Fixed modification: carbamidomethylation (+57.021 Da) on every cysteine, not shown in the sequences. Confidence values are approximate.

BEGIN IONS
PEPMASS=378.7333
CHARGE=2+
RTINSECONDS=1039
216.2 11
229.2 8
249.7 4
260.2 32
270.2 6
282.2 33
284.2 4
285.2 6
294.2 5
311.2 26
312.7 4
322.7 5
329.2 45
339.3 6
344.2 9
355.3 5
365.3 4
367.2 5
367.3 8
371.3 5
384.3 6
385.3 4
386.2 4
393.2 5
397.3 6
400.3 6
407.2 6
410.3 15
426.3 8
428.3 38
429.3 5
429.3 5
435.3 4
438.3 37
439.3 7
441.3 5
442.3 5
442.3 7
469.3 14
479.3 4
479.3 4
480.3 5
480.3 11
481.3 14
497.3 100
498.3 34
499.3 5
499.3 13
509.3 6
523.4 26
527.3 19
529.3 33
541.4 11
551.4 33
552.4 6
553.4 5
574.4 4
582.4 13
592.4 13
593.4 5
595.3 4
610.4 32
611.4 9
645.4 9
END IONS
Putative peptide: SKIPALQ
Certainty: 0.95
Chemical formula: C34H61N9O10 | Monoisotopic mass: 755.4541 Da | Intensity explained: 53% | Cleavages seen: 5 of 6 | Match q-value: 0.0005 | Protein's organism: Homo sapiens | Stretches of unproven order: S1-K2
Explained peaks:
216.2: b2
260.2: y2
311.2: b3-18
329.2: b3
410.3: y4-18
426.3: b4
428.3: y4
429.3: y4+i
469.3: a5
479.3: b5-18
480.3: b5-17
497.3: b5
498.3: b5+i
523.4: y5-18
541.4: y5
582.4: a6
592.4: b6-18
610.4: b6
611.4: b6+i

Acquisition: Sample origin: Homo sapiens. Proteogenomic atlas of the healthy human neural retina, combining long-read RNA sequencing, whole-genome sequencing and shotgun proteomics to find novel transcript and protein isoforms. Neural retina from three donors without visual impairment was digested with several proteases to maximise coverage and searched against a custom database of predicted novel open reading frames. Experimental condition: material: neural retina; clinical group: healthy (no visual impairment). Proteins were proteolysed with chymotrypsin. Data were collected on timsTOF Pro 2. MS2 resolution: low (0.5 m/z tolerance).